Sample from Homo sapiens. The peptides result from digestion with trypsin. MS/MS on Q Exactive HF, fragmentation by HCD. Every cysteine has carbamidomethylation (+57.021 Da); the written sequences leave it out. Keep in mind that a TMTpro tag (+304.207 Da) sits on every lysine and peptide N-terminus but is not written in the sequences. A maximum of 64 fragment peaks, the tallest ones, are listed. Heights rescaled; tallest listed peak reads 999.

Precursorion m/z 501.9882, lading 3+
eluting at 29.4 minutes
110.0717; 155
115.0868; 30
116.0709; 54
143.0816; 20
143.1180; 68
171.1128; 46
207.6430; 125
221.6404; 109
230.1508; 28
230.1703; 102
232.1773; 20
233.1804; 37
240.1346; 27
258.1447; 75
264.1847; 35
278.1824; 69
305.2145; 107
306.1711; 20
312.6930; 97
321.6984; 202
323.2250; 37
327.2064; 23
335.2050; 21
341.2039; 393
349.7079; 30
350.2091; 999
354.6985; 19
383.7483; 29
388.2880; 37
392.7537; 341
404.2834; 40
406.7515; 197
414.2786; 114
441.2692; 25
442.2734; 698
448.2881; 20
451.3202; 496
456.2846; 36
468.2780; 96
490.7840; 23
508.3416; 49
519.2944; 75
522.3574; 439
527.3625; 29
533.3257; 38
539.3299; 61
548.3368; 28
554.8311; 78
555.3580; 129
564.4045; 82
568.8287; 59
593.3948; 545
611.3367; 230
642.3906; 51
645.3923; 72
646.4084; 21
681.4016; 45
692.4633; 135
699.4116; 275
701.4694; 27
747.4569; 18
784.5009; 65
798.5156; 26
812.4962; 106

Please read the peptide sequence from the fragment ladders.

The precursor's neutral mass is 1502.943 Da, given m/z 501.9882 and charge 3+.

y series from the C-terminal end, starting value H2O + H+ (19.018):
y1 451.3202: +432.3024 = K(+304.21)
y2 522.3574: +71.0372 = A
y3 593.3948: +71.0374 = A
y4 692.4633: +99.0685 = V
From the last y ion to the intact peptide (MH+): 811.49 = a stretch that the mass alone does not identify

From a start of one proton (1.007), the b ions read from the N-terminal end:
b1 442.2734: +441.2661 = H with the terminal +304.21
b2 555.3580: +113.0846 = L/I
b3 642.3906: +87.0326 = S
b4 699.4116: +57.0210 = G
b5 812.4962: +113.0846 = L/I

This spectrum was matched to HISGLVAAK, which has a computed mass of 1502.943 Da. The steps do not tell L from I, so the letters chosen there are not shown by the ladders.

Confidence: 0.99
Ion assignments:
* 110.0717 = Imm-H
* 115.0868 = internal-AA-28
* 143.0816 = internal-AA
* 143.1180 = internal-GL-28
* 171.1128 = internal-GL
* 221.6404 = b1(2+)
* 240.1346 = internal-ISG-18
* 258.1447 = internal-ISG
* 278.1824 = b2(2+)
* 305.2145 = tag ion
* 312.6930 = b3-18(2+)
* 321.6984 = b3(2+)
* 341.2039 = b4-18(2+)
* 350.2091 = b4(2+)
* 406.7515 = b5(2+)
* 414.2786 = a1
* 442.2734 = b1
* 451.3202 = y1
* 456.2846 = b6(2+)
* 522.3574 = y2
* 527.3625 = a2
* 555.3580 = b2
* 593.3948 = y3
* 642.3906 = b3
* 681.4016 = b4-18
* 692.4633 = y4
* 699.4116 = b4
* 784.5009 = a5
* 812.4962 = b5